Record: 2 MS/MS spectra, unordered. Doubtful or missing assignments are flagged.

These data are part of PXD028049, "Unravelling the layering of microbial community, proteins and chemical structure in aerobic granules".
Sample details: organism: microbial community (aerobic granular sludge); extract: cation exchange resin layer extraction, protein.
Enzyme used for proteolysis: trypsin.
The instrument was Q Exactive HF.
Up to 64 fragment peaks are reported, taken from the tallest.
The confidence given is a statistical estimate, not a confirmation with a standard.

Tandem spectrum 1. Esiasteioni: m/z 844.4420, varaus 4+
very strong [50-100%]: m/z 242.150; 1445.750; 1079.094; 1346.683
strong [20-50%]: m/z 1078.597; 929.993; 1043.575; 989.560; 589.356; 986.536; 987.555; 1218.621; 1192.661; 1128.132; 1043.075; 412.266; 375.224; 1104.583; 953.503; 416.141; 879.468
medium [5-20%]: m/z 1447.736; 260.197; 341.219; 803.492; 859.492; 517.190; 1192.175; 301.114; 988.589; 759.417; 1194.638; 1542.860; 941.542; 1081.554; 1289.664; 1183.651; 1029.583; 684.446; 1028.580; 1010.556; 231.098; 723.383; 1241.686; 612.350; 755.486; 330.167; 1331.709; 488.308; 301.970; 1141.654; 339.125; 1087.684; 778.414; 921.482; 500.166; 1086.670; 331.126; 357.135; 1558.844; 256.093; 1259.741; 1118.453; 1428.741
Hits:
1. VINDQFGIVEGLMTTVHATTATQKTVDGPSNK as its M+2 isotope, 55%
Identified fragments: b(9) at 986.536; y(13) at 1346.683; y(14) at 1447.736

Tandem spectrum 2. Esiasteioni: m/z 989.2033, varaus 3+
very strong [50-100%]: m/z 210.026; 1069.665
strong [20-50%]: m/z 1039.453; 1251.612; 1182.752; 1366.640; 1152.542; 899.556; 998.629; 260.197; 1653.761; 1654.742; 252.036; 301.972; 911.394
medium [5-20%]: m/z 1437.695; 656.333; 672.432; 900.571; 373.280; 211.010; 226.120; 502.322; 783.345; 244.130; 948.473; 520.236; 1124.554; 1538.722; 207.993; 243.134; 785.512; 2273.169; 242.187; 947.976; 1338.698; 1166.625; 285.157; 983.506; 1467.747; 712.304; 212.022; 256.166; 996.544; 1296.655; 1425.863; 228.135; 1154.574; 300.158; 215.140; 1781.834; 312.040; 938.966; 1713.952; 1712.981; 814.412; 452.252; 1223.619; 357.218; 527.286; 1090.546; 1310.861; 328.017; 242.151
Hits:
1. GEDALIIYDDLSKQAVAYRQ[Deamidated]ISLLLR as its M+1 isotope, 15%
2. GEDALIIYDDLSKQ[Deamidated]AVAYRQISLLLR as its M+1 isotope, 10%
3. GEDALIIYDDLSKQAVAYRQISLLLR as its M+2 isotope, 10%
The extra dalton could be deamidation or an isotope peak.
Identified fragments for the leading candidate: b(18)^2 at 983.506